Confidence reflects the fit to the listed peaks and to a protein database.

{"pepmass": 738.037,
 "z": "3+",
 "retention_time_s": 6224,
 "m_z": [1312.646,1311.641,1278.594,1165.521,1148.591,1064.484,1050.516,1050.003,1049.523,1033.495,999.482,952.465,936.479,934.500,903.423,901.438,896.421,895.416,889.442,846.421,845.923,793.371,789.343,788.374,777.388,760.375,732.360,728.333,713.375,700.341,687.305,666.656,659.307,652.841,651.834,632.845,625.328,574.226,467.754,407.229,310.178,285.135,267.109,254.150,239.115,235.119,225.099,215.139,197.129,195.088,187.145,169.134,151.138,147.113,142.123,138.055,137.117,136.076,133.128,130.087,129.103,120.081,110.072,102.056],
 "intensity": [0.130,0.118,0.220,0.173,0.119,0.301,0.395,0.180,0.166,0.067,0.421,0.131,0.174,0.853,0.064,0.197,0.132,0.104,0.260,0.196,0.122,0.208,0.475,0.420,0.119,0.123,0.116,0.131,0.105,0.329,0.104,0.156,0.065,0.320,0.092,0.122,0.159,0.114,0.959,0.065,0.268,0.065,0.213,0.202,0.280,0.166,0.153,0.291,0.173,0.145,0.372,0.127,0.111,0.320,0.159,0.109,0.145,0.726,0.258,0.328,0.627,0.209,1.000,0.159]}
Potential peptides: {"LTGYSHEIYVDPEREIYK": "confident, 99%"}
Molecular formula: C101H150N24O32
Matched intensity: 68%
Peak annotations: E immonium (102.056) | H immonium (110.072) | y1-H2O (129.103) | y1-NH3 (130.087) | Y immonium (136.076) | y1 (147.113) | a2 (187.145) | b2-H2O (197.129) | b2 (215.139) | internal SH (225.099) | internal HE-CO (239.115) | b3-H2O (254.150) | internal HE (267.109) | y2 (310.178) | y7++ (467.754) | internal PEREI (625.328) | b6 (659.307) | y16+++ (666.656) | y17+++ (700.341) | parent-NH3+++ (732.360) | y12++ (777.388) | y13++ (845.923) | y13++ iso1 (846.421) | y14++ (889.442) | b15++ (895.416) | b8 (901.438) | y7 (934.500) | y16++ (999.482) | b17++ (1033.495) | y8 (1049.523) | y17++ (1050.003) | b9 (1064.484) | y9 (1148.591) | b11 (1278.594) | y10 (1311.641) | y10 iso1 (1312.646)

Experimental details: organism=Homo sapiens. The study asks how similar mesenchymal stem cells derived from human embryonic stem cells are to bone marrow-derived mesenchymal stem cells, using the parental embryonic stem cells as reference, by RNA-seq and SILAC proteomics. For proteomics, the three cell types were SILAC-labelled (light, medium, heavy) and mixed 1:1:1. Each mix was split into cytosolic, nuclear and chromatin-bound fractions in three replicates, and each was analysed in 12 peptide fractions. Conditions of this sample: material: cultured cells; method: SILAC triplex (light, medium, heavy), Q Exactive HCD DDA; mixed cell types: embryonic stem cells, embryonic stem cell-derived MSC, bone marrow-derived MSC; extract: cytosolic protein fraction; fraction: 3. The protease used was trypsin. For these spectra the fragmentation method was HCD.